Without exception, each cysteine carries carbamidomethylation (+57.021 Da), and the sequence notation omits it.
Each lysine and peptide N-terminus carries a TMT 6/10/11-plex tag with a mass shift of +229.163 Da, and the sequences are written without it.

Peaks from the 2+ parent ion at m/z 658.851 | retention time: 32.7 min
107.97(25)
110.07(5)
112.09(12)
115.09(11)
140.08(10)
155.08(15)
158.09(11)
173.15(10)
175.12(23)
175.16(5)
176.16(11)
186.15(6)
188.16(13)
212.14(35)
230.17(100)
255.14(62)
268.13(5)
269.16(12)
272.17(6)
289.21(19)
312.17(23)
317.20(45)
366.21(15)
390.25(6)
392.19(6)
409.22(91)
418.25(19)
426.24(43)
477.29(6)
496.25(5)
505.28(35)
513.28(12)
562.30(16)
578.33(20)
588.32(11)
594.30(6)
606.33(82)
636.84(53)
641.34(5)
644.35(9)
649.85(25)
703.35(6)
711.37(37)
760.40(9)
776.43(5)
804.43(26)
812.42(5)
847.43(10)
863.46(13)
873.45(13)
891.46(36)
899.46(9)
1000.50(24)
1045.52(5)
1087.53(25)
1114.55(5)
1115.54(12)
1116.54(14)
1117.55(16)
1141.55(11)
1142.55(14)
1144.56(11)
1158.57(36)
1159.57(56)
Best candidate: STSTPTSPGPR, firm
Mods: only the fixed ones
Formula: C52[13C]4H94N15[15N]O20
Calculated mass: 1315.6935 Da
Matched intensity: 64%
Bonds covered: 8 of 10
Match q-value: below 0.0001
From protein: Ataxin-2-like protein (Atxn2l, Q7TQH0)
Location: 681-691
Protein's organism: Mus musculus
Precursor neutral mass: 1315.687 Da
Identified fragments:
107.97(25) (?)
110.07(5) (?)
112.09(12) (Imm-R-NH3)
115.09(11) (?)
140.08(10) (?)
155.08(15) (internal PG)
158.09(11) (y1-NH3)
173.15(10) (?)
175.12(23) (y1)
175.16(5) (?)
176.16(11) (?)
186.15(6) (?)
188.16(13) (?)
212.14(35) (?)
230.17(100) (intact tag)
255.14(62) (y2-NH3)
268.13(5) (?)
269.16(12) (?)
272.17(6) (y2)
289.21(19) (a1)
312.17(23) (y3-NH3)
317.20(45) (b1)
366.21(15) (?)
390.25(6) (a2)
392.19(6) (?)
409.22(91) (y4-NH3)
418.25(19) (b2)
426.24(43) (y4)
477.29(6) (a3)
496.25(5) (y5-NH3)
505.28(35) (b3)
513.28(12) (y5)
562.30(16) (?)
578.33(20) (a4)
588.32(11) (b4-H2O)
594.30(6) (?)
606.33(82) (b4)
636.84(53) (?)
641.34(5) (?)
644.35(9) (?)
649.85(25) (precursor-H2O(2+))
703.35(6) (?)
711.37(37) (y7)
760.40(9) (?)
776.43(5) (a6)
804.43(26) (b6)
812.42(5) (y8)
847.43(10) (?)
863.46(13) (a7)
873.45(13) (b7-H2O)
891.46(36) (b7)
899.46(9) (y9)
1000.50(24) (y10)
1045.52(5) (b9)
1087.53(25) (?)
1114.55(5) (?)
1115.54(12) (?)
1116.54(14) (?)
1117.55(16) (?)
1141.55(11) (?)
1142.55(14) (?)
1144.56(11) (?)
1158.57(36) (?)
1159.57(56) (?)

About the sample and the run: The biological source of the sample is Mus musculus. Recorded for this sample: material: CD4+ T cell blasts; extract: streptavidin affinity purification; mixed: p110δ-AviTag vs control pull-down, unstimulated vs TCR-stimulated. The peptides result from digestion with trypsin. The spectra come from Q Exactive Plus, and fragmentation was by HCD.